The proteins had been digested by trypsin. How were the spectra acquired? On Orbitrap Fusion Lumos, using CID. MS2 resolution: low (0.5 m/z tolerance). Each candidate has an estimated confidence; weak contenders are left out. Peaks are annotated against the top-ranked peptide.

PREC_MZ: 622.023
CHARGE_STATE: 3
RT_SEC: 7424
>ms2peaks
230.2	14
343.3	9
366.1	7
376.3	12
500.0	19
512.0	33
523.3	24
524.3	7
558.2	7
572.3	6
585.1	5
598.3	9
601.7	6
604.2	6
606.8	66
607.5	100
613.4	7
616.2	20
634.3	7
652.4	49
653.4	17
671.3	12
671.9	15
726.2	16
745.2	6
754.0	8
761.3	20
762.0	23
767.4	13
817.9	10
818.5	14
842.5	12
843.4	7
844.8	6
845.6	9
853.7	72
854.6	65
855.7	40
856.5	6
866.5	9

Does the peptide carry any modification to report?
Yes. To be listed: a TMT 6/10/11-plex tag on the N-terminus and a TMT 6/10/11-plex tag on K12.

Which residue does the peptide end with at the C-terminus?
Lysine [K].

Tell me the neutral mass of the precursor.
1863.047 Da, calculated as (m/z − 1.00728) × 3.

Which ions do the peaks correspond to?
376.3 y1; 523.3 y2; 652.4 y3; 767.4 y4; 866.5 y5; 512.0 y6²⁺; 726.2 y10²⁺; 761.3 y11²⁺; 343.3 b1; 842.5 b6; 500.0 b7²⁺; 606.8 b9²⁺; 671.3 b10²⁺; 745.2 b11²⁺; 634.3 y3-H2O; 524.3 y2 isotope; 653.4 y3 isotope; 843.4 b6 isotope

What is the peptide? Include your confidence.
(tmt)-LATTPERVDEFK(tmt)
ID confidence: 0.99

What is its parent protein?
Dimethylglycine dehydrogenase, mitochondrial (Dmgdh, Q63342), residues 130 to 141.

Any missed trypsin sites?
Yes: after R7 (1 in all).

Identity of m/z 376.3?
What appears at m/z 376.3 is y1, namely the last residue (K), charge 1+.

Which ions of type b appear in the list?
b1, b6, b7, b9, b10 and b11.